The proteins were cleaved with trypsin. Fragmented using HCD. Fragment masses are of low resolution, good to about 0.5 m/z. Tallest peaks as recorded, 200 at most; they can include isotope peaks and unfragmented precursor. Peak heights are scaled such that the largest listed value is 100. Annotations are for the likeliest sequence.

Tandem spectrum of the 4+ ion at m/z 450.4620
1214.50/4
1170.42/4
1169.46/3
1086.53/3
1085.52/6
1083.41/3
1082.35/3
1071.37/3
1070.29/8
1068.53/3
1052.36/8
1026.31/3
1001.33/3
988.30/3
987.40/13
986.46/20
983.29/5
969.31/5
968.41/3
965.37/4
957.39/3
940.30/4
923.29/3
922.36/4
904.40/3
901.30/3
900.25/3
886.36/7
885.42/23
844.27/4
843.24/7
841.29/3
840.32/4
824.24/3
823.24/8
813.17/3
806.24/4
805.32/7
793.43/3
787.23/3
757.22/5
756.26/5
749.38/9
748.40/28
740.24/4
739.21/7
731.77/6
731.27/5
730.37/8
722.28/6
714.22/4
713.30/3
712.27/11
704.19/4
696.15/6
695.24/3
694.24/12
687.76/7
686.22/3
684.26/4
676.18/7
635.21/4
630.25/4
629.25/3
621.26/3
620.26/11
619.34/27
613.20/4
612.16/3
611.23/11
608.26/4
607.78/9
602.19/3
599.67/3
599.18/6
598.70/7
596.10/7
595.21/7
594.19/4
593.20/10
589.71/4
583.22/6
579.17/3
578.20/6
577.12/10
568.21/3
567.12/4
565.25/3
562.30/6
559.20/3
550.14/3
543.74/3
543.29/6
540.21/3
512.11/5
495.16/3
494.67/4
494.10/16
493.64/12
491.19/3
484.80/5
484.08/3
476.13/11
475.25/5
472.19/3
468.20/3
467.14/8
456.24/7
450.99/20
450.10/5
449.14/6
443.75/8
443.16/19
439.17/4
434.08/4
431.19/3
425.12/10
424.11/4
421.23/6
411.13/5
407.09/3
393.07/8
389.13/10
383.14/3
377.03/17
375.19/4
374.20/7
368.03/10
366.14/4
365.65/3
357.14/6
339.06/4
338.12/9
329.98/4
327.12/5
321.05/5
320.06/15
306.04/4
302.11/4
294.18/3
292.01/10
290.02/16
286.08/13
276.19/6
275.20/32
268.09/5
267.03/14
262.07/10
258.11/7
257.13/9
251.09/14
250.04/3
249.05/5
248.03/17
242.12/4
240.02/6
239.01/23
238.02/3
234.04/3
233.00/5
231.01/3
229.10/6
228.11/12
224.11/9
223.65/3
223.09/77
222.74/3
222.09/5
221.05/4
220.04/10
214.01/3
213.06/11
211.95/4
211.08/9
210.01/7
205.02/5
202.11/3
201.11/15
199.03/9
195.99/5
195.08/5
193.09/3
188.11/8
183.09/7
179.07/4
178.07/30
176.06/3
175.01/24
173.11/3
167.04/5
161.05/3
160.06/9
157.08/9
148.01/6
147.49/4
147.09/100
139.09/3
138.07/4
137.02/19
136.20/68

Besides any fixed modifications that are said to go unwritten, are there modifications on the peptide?
Yes. What should be reported: carbamidomethylation on C5.

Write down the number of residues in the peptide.
It has 16 residues.

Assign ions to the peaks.
136.20: immonium Y, 147.09: y1, 157.08: b2-H2O, 175.01: b2, 257.13: y2-H2O, 275.20: y2, 320.06: b3-H2O, 338.12: b3, 374.20: y3, 425.12: b4, 443.16: y8 2+, 475.25: y4, 493.64: y9 2+, 562.30: y5, 607.78: y11 2+, 619.34: y6, 620.26: y6 isotope, 714.22: b6, 730.37: y7-H2O, 748.40: y7, 749.38: y7 isotope, 885.42: y8, 886.36: y8 isotope, 986.46: y9, 987.40: y9 isotope, 1085.52: y10, 1086.53: y10 isotope

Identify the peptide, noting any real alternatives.
SSYSC[Carbamidomethyl]EVTHEGSTVKK
Confidence: firm

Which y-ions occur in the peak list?
y1, y2, y3, y4, y5, y6, y7, y8, y9, y10 and y11.

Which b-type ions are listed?
b2, b3, b4 and b6.